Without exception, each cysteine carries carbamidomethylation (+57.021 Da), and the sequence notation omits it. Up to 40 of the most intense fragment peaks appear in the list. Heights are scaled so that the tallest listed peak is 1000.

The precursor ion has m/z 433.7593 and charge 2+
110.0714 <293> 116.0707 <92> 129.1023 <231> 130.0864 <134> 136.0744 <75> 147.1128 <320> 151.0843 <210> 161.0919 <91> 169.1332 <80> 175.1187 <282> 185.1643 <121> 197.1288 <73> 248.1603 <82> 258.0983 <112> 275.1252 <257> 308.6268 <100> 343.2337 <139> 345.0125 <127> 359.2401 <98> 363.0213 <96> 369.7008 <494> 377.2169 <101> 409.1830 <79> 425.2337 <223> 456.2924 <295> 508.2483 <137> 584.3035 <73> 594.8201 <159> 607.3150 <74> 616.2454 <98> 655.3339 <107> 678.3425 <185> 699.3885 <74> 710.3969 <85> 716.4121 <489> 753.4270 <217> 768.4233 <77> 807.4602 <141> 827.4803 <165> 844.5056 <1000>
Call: LN[Deamidated]GHVVVK
How sure: less likely, 35%
Other candidates: another sequence or form, more likely than not, 65%
Neutral mass: 865.504 Da
Peaks accounted for:
110.0714 <293>[H immonium] 116.0707 <92>[?] 129.1023 <231>[y1-H2O] 130.0864 <134>[y1-NH3] 136.0744 <75>[?] 147.1128 <320>[y1] 151.0843 <210>[?] 161.0919 <91>[?] 169.1332 <80>[?] 175.1187 <282>[?] 185.1643 <121>[?] 197.1288 <73>[?] 248.1603 <82>[?] 258.0983 <112>[?] 275.1252 <257>[?] 308.6268 <100>[?] 343.2337 <139>[?] 345.0125 <127>[?] 359.2401 <98>[?] 363.0213 <96>[?] 369.7008 <494>[?] 377.2169 <101>[y7^2+] 409.1830 <79>[?] 425.2337 <223>[?] 456.2924 <295>[?] 508.2483 <137>[?] 584.3035 <73>[?] 594.8201 <159>[?] 607.3150 <74>[?] 616.2454 <98>[?] 655.3339 <107>[?] 678.3425 <185>[?] 699.3885 <74>[?] 710.3969 <85>[?] 716.4121 <489>[?] 753.4270 <217>[y7] 768.4233 <77>[?] 807.4602 <141>[?] 827.4803 <165>[?] 844.5056 <1000>[?]

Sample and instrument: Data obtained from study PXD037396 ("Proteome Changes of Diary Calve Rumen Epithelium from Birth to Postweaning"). The sample analysed here came from Bos taurus. Sample details: strain: Holstein; material: rumen epithelium. Digested with trypsin. Instrument = Q Exactive HF; fragmentation = HCD.